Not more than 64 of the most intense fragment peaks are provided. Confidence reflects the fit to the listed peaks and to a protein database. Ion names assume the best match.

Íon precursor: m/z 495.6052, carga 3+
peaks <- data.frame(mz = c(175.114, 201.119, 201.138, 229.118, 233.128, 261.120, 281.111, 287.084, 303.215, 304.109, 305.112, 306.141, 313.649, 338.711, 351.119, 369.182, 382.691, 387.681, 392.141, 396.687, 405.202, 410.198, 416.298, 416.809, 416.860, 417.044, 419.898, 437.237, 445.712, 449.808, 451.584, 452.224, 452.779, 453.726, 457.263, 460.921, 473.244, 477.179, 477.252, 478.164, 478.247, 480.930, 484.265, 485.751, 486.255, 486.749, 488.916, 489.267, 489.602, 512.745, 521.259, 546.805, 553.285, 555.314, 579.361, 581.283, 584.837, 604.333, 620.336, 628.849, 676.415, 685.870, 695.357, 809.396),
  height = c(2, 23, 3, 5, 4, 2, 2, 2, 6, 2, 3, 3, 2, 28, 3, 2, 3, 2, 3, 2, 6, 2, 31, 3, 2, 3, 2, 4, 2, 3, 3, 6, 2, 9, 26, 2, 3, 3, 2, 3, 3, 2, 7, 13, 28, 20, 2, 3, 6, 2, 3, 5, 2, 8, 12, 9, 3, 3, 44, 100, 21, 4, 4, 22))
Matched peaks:
b2	229.12
y2	303.22
y5²⁺	338.71
b6-NH3²⁺	396.69
b6²⁺	405.20
y3	416.30
b7²⁺	453.73
y10³⁺	457.26
prec-H2O³⁺	489.60
y8-NH3²⁺	546.81
y8²⁺	555.31
y4	579.36
FRYN internal	581.28
y9-NH3²⁺	620.34
y9²⁺	628.85
y5	676.42
b5	695.36
b6	809.40
Proposed sequence: DLFRYNPYLKR
Est. probability: 0.99
Not ruled out: none close
Modifications: none
Bonds covered: 8 of 10

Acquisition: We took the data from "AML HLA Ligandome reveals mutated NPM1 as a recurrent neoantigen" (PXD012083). The biological material was derived from Homo sapiens. Recorded for this sample: material: peripheral blood mononuclear cells; clinical group: acute myeloid leukemia; extract: HLA-bound peptides (immunoprecipitation). No protease digestion was performed before the peptides were measured. Fragmentation used: CID.